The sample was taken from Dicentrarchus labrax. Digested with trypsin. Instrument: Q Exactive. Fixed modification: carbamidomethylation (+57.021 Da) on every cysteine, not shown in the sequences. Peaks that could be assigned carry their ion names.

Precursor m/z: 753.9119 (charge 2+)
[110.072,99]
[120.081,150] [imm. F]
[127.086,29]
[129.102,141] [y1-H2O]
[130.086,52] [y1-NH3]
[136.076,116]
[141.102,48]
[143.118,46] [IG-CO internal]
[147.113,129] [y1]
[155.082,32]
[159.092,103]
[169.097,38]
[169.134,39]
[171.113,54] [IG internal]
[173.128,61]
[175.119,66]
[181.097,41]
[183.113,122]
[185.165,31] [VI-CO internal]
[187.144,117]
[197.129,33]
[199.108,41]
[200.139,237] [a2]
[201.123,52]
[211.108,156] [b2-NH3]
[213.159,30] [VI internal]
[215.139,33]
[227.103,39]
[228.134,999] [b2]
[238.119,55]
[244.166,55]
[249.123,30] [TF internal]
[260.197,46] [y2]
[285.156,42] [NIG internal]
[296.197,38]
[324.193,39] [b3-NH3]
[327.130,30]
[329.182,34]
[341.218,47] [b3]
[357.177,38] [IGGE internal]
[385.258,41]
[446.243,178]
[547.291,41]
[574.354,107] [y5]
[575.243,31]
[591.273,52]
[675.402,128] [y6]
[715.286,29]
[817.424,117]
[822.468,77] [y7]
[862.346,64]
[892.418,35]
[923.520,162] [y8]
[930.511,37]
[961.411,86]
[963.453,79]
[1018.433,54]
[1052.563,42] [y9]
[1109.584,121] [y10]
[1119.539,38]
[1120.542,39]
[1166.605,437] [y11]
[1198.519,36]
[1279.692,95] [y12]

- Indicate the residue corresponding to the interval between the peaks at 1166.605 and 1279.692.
  With a residue mass of 113.084, leucine or isoleucine (L/I) matches the gap of 113.087.

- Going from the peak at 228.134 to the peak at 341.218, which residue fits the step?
  The difference is 113.084, which corresponds to leucine or isoleucine (L/I), residue mass 113.084.

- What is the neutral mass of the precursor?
  Computed: 1505.809 Da. Method: (m/z − 1.00728) × 2.

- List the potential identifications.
  #1 INIGGETFTSQVIK (confidence 99%)

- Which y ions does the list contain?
  y1, y2, y5, y6, y7, y8, y9, y10, y11 and y12.

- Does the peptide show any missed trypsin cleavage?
  Zero.

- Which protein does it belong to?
  Extended synaptotagmin-1 (esyt1b, A0A8C4HT70), residues 658 to 671.

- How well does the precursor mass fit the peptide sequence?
  Error in ppm: +0.2 (calculated m/z 753.9118).